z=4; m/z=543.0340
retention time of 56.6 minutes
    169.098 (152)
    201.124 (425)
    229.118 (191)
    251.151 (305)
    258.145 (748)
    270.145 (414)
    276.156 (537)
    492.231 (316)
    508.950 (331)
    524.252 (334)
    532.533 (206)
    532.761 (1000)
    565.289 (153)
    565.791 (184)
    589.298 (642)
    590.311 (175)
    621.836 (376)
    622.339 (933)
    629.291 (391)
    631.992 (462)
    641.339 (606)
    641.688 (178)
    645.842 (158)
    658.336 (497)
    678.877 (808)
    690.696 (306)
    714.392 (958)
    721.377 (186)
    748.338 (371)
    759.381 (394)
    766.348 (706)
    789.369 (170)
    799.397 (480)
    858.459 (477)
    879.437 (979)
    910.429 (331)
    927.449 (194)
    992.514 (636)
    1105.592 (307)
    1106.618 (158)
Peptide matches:
#1 [+43.0058]-GFTRSSSLLIHQAVHTDEK - 0.99
Molecular formula: C93H149N29O31
Share of listed intensity explained: 61%
Source protein: Zinc finger protein 239 (ZNF239, Q16600)
Organism: Homo sapiens
Order not fixed by the main ion series: G1-F2, T3-S7, T16-D17, E18-K19
Assigned peaks: 276.156 -> y2, 492.231 -> y4, 629.291 -> y5, 799.397 -> y7, 927.449 -> y8, 532.761 -> y9 2+, 589.298 -> y10 2+, 645.842 -> y11 2+, 641.339 -> y17 3+, 766.348 -> b7, 879.437 -> b8, 992.514 -> b9, 1105.592 -> b10, 621.836 -> b11 2+, 721.377 -> b13 2+, 631.992 -> b17 3+, 258.145 -> y2-H2O, 910.429 -> y8-NH3, 524.252 -> y9-NH3 2+, 748.338 -> b7-H2O, 201.124 -> internal SL, 251.151 -> internal IH

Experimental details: Material from Homo sapiens was analysed. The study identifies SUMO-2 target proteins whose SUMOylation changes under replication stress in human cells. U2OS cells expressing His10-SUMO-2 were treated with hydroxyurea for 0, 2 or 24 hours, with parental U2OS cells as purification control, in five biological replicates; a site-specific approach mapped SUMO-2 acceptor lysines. Experimental condition: strain: U2OS; extract: His10-SUMO-2 conjugate purification (denaturing). Proteins were subjected to digestion with trypsin. Fragmentation technique: HCD.